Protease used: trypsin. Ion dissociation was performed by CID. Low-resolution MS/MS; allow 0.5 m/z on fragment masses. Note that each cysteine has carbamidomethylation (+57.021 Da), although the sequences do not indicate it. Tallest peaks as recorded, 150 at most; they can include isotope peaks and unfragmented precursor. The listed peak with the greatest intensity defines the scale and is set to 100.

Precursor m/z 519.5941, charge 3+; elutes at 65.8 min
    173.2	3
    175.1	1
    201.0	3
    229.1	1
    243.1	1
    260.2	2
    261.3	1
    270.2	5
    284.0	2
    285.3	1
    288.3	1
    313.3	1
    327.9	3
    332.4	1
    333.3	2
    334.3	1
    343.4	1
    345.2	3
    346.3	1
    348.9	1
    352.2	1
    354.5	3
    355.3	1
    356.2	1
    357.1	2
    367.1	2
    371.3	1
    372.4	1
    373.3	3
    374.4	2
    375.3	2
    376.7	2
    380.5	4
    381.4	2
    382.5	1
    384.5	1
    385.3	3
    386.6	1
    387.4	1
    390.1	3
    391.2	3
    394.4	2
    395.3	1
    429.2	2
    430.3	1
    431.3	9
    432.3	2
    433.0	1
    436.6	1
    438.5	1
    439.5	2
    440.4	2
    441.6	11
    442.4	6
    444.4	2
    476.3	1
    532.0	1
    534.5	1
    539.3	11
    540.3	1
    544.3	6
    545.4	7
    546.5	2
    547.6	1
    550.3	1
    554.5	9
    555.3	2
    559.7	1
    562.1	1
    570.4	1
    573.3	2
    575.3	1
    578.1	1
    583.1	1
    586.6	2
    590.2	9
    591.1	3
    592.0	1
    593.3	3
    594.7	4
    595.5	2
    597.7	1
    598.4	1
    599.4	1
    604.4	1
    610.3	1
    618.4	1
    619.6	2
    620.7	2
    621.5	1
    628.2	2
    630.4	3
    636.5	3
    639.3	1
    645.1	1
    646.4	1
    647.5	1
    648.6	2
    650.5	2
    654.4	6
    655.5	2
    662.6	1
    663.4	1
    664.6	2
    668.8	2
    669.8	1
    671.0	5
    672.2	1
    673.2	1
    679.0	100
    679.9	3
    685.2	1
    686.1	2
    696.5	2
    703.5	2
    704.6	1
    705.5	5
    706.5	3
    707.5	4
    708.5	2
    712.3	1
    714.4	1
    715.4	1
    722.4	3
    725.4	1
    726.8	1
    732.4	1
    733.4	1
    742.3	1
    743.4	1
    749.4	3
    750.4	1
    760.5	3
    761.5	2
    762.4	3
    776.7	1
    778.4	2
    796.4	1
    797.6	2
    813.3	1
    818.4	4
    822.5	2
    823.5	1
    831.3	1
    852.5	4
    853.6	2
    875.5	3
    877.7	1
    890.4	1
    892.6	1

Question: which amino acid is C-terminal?
That is lysine (K).

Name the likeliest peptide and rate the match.
1. SIPAGSYNIDPAHSK, probability 99%

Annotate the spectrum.
173.2 [a2], 441.6 [y8^2], 539.3 [y5], 540.3 [y5+i], 630.4 [y12^2], 654.4 [y6], 655.5 [y6+i], 679.0 [y13^2]

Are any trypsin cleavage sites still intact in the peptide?
It has none.

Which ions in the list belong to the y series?
y5, y6, y8, y12 and y13.

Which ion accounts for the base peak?
The peak at m/z 679.0 is y13^2: the last 13 residues (PAGSYNIDPAHSK), charge 2+.